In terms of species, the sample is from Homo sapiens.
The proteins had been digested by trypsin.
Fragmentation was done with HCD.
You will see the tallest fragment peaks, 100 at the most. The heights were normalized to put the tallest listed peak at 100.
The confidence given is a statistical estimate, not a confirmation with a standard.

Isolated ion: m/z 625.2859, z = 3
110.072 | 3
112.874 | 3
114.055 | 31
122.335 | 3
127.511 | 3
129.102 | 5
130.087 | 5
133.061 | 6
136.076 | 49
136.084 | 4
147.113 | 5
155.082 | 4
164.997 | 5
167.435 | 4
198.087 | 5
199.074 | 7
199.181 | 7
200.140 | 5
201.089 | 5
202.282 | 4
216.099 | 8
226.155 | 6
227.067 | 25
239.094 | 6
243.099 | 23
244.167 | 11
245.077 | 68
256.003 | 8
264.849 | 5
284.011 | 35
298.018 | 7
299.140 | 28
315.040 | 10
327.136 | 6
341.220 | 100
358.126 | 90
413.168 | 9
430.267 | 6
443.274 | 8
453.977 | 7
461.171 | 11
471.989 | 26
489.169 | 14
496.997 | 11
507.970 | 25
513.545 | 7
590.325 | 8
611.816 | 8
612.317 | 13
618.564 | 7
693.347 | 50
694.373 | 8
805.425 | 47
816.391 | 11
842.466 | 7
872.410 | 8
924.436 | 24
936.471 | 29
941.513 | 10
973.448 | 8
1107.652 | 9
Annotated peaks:
y1 +K	147.113
y2 +P	244.167
y3 +P	341.220
y12++	611.816
y13++ +Y	693.347
b1 +[Acetyl]-A	114.055
b2 +E	243.099
b3 +D	358.126
b4 +M	489.169
y1-H2O	129.102
y1-NH3	130.087
y2-H2O	226.155
a4	461.171
internal-QS-H2O	198.087
internal-QS	216.099
internal-ED-H2O	227.067
internal-ED	245.077
imm(H)	110.072
imm(Y)	136.076
Possible sequences:
* [Acetyl]-AEDMYSAQSHQAATPPK (0.99)
Modifications: acetylation on the N-terminus
Formula: C79H120N22O29S
Monoisotopic mass: 1872.8312 Da
Intensity explained: 53%
Bonds covered: 8 of 16
From protein: G-protein coupled receptor family C group 5 member C (GPRC5C, Q9NQ84)
Species: Homo sapiens
Order taken from the database: S6-T14